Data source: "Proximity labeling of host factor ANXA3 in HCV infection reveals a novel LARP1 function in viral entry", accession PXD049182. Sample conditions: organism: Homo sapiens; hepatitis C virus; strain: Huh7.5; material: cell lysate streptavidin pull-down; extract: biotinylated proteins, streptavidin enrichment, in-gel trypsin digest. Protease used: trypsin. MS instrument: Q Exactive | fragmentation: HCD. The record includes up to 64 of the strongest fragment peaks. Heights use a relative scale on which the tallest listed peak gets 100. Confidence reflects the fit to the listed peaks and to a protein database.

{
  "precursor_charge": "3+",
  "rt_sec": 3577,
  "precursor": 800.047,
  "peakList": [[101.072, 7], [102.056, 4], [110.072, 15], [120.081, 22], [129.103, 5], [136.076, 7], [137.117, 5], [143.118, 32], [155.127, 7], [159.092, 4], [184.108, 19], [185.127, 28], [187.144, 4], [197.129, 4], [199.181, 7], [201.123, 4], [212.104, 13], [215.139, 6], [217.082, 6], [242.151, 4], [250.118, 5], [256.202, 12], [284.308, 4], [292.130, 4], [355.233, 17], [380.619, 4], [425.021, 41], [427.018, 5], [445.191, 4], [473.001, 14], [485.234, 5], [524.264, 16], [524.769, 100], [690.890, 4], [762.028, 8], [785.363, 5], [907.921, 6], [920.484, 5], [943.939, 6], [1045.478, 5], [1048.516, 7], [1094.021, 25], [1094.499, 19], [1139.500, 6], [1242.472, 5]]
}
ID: NPPGFAFVEFEDPR(+10.01)DAEDAVR(+10.01) (90%)
Chemical formula: C94[13C]12H152N20[15N]8O35 | Theoretical neutral mass: 2397.1140 Da | Explained intensity: 49% | Backbone bonds with an ion: 8 of 20 | Source protein: Serine/arginine-rich splicing factor 7 (SRSF7, Q16629) | Residues the ladder does not order: G4-A6, F7-D12, P13-R14, D15-D18, A19-V20
Matched peaks: 102.056 = imm(E), 120.081 = imm(F), 184.108 = a2, 185.127 = y1, 212.104 = b2, 292.130 = b3-NH3, 355.233 = y3, 524.769 = y9²⁺, 762.028 = y20³⁺, 785.363 = y7, 907.921 = y15²⁺, 1045.478 = y18²⁺, 1048.516 = y9, 1094.021 = y19²⁺